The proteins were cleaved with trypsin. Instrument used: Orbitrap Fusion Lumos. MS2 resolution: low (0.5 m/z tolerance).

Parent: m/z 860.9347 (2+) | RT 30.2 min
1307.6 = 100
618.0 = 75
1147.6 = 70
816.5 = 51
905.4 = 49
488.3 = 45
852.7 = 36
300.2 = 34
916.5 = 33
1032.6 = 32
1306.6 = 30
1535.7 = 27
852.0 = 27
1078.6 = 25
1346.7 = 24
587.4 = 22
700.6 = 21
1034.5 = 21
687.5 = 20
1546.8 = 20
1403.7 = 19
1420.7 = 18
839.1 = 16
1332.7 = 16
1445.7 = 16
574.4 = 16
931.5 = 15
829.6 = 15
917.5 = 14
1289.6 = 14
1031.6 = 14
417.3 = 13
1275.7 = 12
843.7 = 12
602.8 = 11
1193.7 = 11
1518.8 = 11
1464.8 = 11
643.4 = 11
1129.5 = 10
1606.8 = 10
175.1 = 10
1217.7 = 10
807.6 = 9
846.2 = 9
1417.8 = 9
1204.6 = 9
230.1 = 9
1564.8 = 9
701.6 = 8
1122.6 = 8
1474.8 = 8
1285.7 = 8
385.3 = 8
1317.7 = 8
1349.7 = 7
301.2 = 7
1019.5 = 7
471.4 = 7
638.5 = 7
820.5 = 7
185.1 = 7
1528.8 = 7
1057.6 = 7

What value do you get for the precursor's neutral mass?
Neutral mass = 2 × (m/z − 1.00728) = 1719.855 Da.

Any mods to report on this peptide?
No, there is none to report.

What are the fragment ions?
175.1: y1 | 574.4: y6 | 687.5: y7 | 816.5: y8 | 931.5: y9 | 1078.6: y10 | 618.0: y11 2+ | 1349.7: y12 | 1420.7: y13 | 230.1: b3 | 301.2: b4 | 643.4: b7 | 905.4: b9 | 1034.5: b10 | 1147.6: b11 | 1204.6: b12 | 602.8: b12 2+ | 1275.7: b13 | 638.5: b13 2+ | 1346.7: b14 | 1445.7: b15 | 1546.8: b16 | 1217.7: y11-NH3 | 1332.7: y12-NH3 | 1403.7: y13-NH3 | 1474.8: y14-NH3 | 1129.5: b11-H2O | 1528.8: b16-H2O | 1417.8: a15 | 1518.8: a16 | 852.0: parent-H2O 2+

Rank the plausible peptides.
SAAAADRFDEIGAAVTR
Reliability: almost certain, 99%
Other possibilities: -

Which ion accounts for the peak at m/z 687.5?
mz=687.5; ion=y7; description=the last 7 residues (IGAAVTR), charge 1+

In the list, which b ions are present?
b3, b4, b7, b9, b10, b11, b12, b13, b14, b15 and b16.

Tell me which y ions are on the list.
y1, y6, y7, y8, y9, y10, y11, y12 and y13.